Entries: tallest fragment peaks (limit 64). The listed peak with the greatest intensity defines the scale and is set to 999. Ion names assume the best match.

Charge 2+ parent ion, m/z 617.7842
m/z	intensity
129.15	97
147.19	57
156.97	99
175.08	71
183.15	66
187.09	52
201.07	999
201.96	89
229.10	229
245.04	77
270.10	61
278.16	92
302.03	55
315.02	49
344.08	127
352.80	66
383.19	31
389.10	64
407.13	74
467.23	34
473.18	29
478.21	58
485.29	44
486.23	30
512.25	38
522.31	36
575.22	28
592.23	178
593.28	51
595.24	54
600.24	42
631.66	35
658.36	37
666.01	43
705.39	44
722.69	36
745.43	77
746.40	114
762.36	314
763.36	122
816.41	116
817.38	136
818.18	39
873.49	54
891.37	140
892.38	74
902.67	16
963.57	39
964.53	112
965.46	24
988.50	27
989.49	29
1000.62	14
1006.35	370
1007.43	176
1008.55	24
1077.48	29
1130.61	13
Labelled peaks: 147.19 [y1] | 278.16 [y2] | 407.13 [y3] | 478.21 [y4] | 592.23 [y5] | 705.39 [y6] | 762.36 [y7] | 891.37 [y8] | 1006.35 [y9] | 229.10 [b2] | 344.08 [b3] | 473.18 [b4] | 129.15 [y1-H2O] | 389.10 [y3-H2O] | 575.22 [y5-NH3] | 988.50 [y9-H2O] | 512.25 [b5-H2O] | 201.07 [a2] | 593.28 [y5+i] | 763.36 [y7+i] | 892.38 [y8+i] | 1007.43 [y9+i]
Rank 1: DLDEGINAEMK
Estimated confidence: firm
Mods: none
Formula: C50H83N13O21S
Calculated monoisotopic mass: 1233.5547 Da
Mass error: -0.7 ppm
Cleavages seen: 9 of 10
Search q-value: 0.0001
Precursor neutral mass: 1233.554 Da
Order not fixed by the main ion series: D1-L2

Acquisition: The biological material was derived from Mus musculus. Protease for the digest: trypsin. The fragmentation method was HCD, and the measurements were made on Orbitrap Fusion. Fragment m/z values are accurate only to about 0.5.